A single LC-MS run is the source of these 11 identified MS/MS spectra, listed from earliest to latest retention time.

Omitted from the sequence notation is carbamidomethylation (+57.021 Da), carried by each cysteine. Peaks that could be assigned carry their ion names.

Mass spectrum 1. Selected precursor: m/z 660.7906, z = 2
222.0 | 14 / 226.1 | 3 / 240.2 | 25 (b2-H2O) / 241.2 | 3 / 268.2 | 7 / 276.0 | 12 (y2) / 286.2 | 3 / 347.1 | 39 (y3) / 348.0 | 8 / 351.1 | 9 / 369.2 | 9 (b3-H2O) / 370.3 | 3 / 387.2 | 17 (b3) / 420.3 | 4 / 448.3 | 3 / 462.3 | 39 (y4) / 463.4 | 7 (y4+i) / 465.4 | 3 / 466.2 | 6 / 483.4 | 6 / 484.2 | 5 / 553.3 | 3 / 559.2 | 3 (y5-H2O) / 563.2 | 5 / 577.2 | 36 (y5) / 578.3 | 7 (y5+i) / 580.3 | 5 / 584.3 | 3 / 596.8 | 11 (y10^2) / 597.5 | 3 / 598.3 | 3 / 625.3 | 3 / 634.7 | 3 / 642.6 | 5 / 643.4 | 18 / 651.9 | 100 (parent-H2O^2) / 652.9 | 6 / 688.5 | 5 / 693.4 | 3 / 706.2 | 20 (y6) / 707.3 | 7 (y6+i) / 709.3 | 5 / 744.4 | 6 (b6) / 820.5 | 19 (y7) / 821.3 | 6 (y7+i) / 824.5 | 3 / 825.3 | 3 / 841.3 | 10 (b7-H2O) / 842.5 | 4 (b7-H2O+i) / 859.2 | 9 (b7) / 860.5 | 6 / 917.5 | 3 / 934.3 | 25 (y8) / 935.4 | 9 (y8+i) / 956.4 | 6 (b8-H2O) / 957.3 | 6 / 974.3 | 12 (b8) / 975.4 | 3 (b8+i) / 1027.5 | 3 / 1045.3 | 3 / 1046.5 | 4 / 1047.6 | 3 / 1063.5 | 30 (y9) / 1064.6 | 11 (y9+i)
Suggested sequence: EKENNEDDATR (99%)
PTMs: none
Monoisotopic mass: 1319.5590 Da
Error: +5.8 ppm
Species: Escherichia coli
Precursor neutral mass: 1319.567 Da
Order taken from the database: T10-R11

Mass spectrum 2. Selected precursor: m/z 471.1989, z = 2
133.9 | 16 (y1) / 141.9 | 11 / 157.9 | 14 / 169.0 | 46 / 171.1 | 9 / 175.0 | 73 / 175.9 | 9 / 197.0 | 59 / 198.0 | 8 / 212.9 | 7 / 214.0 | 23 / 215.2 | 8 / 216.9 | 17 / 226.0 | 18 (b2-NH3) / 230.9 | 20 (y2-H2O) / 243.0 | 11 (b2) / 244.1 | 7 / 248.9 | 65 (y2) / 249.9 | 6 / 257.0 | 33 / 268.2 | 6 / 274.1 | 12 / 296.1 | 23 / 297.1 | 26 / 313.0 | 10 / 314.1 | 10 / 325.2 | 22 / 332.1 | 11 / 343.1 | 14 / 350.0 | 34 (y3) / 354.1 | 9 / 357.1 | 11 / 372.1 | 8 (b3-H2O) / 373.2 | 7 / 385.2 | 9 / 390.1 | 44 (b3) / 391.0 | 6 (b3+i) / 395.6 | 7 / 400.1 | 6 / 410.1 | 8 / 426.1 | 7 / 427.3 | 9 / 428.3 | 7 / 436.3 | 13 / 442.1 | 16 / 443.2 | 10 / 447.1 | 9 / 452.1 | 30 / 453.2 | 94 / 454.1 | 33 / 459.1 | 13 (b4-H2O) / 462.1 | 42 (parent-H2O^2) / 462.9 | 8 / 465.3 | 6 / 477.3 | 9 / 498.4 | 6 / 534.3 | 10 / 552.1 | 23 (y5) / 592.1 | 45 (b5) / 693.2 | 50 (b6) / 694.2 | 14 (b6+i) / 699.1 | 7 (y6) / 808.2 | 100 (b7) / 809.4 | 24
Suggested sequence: KNFSDTDD (99%)
PTMs: none
Monoisotopic mass: 940.3774 Da
Error: +6.2 ppm
Species: Escherichia coli
Precursor neutral mass: 940.383 Da
Order taken from the database: K1-N2, S4-D5

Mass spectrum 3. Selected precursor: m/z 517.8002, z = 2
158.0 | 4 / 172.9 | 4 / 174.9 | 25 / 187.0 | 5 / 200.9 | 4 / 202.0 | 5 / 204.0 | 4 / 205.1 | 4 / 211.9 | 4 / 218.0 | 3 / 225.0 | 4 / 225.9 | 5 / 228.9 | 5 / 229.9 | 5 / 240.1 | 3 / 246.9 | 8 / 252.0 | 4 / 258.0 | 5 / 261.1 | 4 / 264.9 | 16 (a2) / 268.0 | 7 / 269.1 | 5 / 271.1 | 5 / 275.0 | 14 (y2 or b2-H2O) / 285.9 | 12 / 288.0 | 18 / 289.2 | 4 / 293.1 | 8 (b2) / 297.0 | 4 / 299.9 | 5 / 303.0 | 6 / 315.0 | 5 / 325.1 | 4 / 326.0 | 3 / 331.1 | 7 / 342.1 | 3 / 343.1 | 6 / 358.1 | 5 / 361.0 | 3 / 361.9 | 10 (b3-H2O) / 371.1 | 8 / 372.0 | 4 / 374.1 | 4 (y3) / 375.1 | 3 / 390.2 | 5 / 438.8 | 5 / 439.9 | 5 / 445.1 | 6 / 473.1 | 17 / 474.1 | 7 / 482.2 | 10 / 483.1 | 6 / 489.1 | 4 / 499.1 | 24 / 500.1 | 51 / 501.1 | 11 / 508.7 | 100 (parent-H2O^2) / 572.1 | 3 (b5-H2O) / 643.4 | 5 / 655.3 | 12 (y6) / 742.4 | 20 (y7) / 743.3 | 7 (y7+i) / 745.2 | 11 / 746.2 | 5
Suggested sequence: EYSPLAVKK (99%)
PTMs: none
Monoisotopic mass: 1033.5808 Da
Error: +4.9 ppm
Species: Escherichia coli
Precursor neutral mass: 1033.586 Da
Order taken from the database: E1-Y2, P4-A6, V7-K9

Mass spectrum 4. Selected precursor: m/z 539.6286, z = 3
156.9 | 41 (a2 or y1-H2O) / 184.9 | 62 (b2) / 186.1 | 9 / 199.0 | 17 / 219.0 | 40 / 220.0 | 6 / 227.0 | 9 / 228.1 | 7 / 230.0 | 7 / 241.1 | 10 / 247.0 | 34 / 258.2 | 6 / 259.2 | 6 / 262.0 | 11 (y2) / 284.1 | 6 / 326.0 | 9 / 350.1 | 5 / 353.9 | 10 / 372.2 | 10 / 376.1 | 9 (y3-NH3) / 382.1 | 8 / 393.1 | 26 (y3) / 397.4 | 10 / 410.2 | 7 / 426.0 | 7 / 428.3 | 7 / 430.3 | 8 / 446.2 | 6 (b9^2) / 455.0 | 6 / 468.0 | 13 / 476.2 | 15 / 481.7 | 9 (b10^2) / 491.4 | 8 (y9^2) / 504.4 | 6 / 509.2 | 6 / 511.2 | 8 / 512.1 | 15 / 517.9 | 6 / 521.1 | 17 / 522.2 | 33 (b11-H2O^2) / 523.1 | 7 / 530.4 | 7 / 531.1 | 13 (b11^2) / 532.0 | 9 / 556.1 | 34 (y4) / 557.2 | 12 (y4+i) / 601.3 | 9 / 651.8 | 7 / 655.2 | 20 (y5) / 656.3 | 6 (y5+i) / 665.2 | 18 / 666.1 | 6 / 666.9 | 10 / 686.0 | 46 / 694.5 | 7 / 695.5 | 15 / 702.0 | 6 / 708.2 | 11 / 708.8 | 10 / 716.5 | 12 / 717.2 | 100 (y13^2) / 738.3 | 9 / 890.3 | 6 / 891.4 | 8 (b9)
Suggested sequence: SPPVRVPGTAVYMSR (99%)
PTMs: none
Monoisotopic mass: 1615.8504 Da
Error: +8.4 ppm
Species: Escherichia coli
Precursor neutral mass: 1615.864 Da
Order taken from the database: S1-P2, P3-V6, P7-T9, S14-R15

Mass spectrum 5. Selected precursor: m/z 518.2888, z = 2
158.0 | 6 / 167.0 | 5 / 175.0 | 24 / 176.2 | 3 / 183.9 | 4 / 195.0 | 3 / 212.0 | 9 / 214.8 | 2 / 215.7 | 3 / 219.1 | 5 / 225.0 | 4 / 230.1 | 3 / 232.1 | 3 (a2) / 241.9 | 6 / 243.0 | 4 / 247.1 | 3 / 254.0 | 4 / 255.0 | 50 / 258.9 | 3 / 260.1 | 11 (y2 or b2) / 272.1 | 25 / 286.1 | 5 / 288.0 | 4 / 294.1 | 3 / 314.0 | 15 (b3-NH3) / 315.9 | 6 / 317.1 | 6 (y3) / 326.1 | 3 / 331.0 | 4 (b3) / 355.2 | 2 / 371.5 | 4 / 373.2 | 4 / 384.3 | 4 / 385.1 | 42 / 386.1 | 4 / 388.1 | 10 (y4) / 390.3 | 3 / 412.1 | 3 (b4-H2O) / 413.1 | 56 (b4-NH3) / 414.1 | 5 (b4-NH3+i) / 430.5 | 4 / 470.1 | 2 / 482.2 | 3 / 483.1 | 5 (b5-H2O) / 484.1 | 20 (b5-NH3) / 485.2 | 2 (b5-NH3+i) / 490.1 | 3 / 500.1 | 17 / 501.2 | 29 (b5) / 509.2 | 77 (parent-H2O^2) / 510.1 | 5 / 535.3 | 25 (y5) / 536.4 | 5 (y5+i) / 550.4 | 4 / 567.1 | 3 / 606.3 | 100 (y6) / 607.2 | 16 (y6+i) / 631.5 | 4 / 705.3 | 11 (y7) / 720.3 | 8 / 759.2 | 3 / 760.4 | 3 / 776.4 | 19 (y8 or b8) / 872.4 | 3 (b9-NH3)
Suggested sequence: QMAVAFAGLK (99%)
PTMs: none
Monoisotopic mass: 1034.5583 Da
Error: +4.6 ppm
Species: Escherichia coli
Precursor neutral mass: 1034.563 Da
Order taken from the database: Q1-A3, G8-K10

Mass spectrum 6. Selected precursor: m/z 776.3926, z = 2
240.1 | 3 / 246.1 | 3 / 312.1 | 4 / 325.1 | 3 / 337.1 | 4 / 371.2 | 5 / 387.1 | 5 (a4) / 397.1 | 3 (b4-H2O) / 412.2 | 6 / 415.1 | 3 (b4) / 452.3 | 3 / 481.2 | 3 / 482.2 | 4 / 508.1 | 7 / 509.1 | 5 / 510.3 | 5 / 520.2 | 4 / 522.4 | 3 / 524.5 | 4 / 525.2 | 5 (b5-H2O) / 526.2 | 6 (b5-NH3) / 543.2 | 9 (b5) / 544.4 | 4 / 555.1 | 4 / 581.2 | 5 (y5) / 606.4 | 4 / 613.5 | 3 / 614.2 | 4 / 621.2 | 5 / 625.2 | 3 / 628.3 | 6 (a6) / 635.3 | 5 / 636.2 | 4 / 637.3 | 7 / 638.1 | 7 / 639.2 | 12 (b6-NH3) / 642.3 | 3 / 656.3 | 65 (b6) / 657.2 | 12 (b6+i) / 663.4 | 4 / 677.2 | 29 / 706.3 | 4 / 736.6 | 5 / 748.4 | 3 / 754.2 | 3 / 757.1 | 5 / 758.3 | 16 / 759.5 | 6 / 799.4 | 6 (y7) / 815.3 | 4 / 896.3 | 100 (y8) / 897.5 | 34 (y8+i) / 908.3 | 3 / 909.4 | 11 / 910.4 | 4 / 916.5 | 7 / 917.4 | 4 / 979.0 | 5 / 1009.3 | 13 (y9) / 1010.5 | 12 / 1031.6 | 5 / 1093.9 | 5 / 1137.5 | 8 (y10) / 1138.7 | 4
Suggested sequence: GDIEQIPSMYSALK (90%)
PTMs: none
Monoisotopic mass: 1550.7650 Da
Error: +3.6 ppm
Species: Escherichia coli
Precursor neutral mass: 1550.771 Da
Order taken from the database: G1-E4, S8-M9, Y10-K14

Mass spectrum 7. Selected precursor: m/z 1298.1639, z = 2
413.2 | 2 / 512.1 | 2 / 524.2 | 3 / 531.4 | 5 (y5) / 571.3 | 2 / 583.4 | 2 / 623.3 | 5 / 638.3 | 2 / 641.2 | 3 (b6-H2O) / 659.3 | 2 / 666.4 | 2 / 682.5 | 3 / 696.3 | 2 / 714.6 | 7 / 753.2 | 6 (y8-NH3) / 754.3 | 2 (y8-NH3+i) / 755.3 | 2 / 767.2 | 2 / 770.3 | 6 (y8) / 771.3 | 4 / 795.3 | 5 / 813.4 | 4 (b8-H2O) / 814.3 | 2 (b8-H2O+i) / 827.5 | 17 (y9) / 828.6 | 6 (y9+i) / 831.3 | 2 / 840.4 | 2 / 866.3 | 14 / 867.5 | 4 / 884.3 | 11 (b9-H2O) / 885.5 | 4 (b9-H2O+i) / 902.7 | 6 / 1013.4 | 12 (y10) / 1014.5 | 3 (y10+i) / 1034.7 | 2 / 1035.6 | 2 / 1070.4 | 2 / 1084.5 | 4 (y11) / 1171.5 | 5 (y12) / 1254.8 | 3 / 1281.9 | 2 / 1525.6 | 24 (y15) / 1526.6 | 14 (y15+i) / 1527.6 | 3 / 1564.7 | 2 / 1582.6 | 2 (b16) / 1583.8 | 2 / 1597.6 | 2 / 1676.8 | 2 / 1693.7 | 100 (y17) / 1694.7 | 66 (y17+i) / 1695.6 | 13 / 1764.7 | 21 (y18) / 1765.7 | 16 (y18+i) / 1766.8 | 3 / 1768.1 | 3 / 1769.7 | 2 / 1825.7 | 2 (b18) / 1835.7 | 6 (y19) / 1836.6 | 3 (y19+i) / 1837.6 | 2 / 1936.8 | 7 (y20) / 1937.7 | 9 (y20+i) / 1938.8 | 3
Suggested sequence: EDTITVTAAPAPQESAWGPAATIAAR (90%)
PTMs: none
Monoisotopic mass: 2594.2976 Da
Error: +6.0 ppm
Species: Escherichia coli
Precursor neutral mass: 2594.313 Da
Order taken from the database: E1-V6, P10-A11, P12-E14, P19-A21, T22-R26

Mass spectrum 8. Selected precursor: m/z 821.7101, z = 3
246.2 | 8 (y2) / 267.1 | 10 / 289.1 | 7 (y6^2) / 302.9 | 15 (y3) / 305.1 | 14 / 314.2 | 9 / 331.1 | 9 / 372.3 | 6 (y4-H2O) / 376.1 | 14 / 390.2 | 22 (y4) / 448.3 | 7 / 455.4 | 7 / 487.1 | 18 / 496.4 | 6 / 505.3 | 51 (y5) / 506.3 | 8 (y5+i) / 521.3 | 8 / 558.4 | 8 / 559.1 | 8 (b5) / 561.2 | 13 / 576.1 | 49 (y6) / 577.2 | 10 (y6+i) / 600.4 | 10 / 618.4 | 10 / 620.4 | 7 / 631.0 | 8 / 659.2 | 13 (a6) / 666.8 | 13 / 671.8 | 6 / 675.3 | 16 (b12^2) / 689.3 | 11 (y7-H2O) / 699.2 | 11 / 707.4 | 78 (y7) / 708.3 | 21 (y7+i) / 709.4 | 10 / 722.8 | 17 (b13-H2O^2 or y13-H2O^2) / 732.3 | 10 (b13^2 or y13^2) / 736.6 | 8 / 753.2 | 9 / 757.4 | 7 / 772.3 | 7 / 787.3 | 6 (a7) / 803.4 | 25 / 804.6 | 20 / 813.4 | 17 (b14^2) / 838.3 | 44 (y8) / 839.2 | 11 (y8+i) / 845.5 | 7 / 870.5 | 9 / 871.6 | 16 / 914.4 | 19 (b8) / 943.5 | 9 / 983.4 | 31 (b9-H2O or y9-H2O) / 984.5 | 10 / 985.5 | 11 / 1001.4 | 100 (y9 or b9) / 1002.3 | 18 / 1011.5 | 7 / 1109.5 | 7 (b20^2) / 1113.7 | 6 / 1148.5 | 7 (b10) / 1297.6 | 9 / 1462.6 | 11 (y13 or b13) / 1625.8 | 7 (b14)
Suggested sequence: DGQEEKQVSFNSIYMMADSGAR (99%)
PTMs: none
Monoisotopic mass: 2462.0842 Da
Error: +9.8 ppm
Species: Escherichia coli
Precursor neutral mass: 2462.108 Da
Order taken from the database: D1-E5, K6-V8, S9-F10, N11-S12, I13-Y14, A21-R22

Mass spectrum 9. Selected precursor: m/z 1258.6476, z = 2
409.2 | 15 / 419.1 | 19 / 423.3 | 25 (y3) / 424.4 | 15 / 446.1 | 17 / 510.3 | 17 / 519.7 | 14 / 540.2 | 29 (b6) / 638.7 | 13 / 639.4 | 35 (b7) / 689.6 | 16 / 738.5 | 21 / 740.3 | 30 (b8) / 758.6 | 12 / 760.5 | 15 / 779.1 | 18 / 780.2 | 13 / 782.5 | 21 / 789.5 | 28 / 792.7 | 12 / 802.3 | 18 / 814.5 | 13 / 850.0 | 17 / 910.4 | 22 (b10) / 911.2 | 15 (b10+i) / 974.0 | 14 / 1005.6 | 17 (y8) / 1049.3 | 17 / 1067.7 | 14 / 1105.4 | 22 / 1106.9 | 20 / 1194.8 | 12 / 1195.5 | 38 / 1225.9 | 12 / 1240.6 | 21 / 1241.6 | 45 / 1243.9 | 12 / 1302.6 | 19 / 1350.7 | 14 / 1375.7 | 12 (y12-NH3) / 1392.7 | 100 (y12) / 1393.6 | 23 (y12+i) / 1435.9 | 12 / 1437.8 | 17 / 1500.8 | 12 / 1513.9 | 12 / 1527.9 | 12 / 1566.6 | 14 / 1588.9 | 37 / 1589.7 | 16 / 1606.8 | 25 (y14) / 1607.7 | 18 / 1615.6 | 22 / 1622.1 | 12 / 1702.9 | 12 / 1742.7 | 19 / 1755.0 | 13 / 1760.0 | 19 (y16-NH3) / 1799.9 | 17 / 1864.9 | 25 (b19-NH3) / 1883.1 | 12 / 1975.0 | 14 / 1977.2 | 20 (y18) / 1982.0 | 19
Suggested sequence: [Gln->pyro-Glu]-QNASGVVTGLTIDTGNNQQVLFTR (90%)
PTMs: cyclisation to pyroglutamate on the N-terminus
Monoisotopic mass: 2515.2667 Da
Error: +5.5 ppm
Species: Escherichia coli
Precursor neutral mass: 2515.281 Da
Order taken from the database: Q1-V6, G9-L10, T11-I12, D13-N16, N17-L21, F22-R24

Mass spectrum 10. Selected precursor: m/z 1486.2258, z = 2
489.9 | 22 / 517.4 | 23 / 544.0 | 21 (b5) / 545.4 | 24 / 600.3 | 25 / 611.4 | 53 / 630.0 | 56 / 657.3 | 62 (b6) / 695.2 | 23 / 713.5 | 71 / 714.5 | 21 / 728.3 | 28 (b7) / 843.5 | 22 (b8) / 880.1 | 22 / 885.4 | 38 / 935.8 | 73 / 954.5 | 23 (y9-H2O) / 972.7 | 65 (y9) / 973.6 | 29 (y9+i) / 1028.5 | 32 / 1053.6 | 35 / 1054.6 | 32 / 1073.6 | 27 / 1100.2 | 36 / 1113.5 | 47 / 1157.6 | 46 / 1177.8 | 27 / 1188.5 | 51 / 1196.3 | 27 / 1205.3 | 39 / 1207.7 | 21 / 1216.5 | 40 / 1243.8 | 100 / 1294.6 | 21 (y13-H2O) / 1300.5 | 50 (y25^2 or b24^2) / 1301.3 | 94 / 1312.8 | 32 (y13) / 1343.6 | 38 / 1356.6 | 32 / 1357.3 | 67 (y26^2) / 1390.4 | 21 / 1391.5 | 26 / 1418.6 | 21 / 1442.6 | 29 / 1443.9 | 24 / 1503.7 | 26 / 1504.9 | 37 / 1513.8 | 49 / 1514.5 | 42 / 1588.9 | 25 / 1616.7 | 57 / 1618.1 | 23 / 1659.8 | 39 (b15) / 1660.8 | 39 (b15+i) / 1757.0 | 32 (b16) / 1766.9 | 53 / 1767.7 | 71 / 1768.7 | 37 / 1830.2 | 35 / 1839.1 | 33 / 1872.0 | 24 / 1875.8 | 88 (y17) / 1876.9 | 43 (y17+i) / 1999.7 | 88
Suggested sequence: [Gln->pyro-Glu]-QFLDGIADGPVPFRYPAGDYHADLLPGS (90%)
PTMs: cyclisation to pyroglutamate on the N-terminus
Monoisotopic mass: 2970.4188 Da
Error: +6.1 ppm
Species: Escherichia coli
Precursor neutral mass: 2970.437 Da
Order taken from the database: Q1-F2, L3-G5, G9-V11, P12-Y15, A17-D19, Y20-S28

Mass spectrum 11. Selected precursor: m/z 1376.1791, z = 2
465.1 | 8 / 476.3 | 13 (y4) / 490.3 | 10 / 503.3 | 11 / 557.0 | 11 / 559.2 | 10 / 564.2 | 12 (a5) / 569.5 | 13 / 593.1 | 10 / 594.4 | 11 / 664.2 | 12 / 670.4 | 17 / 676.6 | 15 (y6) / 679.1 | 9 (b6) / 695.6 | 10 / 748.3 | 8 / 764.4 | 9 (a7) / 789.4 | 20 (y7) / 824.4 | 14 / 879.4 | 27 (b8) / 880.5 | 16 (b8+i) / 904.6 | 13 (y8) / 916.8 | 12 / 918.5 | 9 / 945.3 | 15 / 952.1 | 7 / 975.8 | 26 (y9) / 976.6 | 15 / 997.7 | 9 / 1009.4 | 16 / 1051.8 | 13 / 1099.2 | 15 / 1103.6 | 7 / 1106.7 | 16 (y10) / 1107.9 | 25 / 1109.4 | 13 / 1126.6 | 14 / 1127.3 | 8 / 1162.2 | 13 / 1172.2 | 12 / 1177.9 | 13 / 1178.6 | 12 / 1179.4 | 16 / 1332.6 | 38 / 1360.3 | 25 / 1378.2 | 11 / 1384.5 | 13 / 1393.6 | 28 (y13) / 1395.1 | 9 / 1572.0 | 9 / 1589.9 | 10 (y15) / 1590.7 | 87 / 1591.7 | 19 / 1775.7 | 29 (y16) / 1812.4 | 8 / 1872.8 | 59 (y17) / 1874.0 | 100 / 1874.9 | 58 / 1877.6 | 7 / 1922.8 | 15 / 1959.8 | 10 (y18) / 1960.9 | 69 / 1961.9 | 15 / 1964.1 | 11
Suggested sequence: FNDSQSLSPWPVSEAMADIVTTSLR (99%)
PTMs: none
Monoisotopic mass: 2750.3221 Da
Error: +7.8 ppm
Species: Escherichia coli
Precursor neutral mass: 2750.344 Da
Order taken from the database: F1-S6, P11-V12, S13-A15, V20-T21, T22-R25

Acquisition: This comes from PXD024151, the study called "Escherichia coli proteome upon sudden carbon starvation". Derived from Escherichia coli. Cells lysed in urea/SDS with bead beating, reduced, alkylated, S-trap trypsin digestion, C18 desalting; nano reversed-phase C18 LC, 150 min gradient, LTQ Orbitrap Elite data-dependent top-20 CID. Conditions of this sample: material: cells. The digesting enzyme was trypsin. MS2 spectra: CID, acquired on LTQ Orbitrap Elite. MS2 resolution: low (0.5 m/z tolerance).